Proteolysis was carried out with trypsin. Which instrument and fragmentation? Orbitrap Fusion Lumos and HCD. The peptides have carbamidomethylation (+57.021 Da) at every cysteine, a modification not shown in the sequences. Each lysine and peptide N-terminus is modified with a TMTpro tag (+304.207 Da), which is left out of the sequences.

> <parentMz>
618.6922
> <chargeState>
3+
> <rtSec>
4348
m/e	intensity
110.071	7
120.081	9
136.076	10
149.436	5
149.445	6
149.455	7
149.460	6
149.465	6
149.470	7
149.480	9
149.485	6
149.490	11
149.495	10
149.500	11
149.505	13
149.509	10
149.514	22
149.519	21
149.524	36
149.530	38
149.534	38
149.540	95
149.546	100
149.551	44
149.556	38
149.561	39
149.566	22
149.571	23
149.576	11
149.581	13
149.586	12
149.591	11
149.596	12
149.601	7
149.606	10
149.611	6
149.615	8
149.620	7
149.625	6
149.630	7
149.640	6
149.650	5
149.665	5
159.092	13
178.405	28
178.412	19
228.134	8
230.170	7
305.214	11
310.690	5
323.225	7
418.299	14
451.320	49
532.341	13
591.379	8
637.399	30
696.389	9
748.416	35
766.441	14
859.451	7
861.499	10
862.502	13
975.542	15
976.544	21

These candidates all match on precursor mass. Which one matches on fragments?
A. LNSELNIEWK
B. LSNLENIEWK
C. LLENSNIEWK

A = LNSELNIEWK. Match counts for b and y ions: 8 for A, 6 for B and 6 for C.

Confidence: 99%
Assigned peaks: [(159.092, "imm(W)"), (305.214, "intact tag"), (310.690, "y2-NH3^2"), (418.299, "b1"), (451.320, "y1"), (532.341, "b2"), (591.379, "a3"), (637.399, "y2"), (748.416, "b4"), (766.441, "y3"), (861.499, "b5"), (862.502, "y4-NH3"), (975.542, "b6"), (976.544, "y5-NH3")]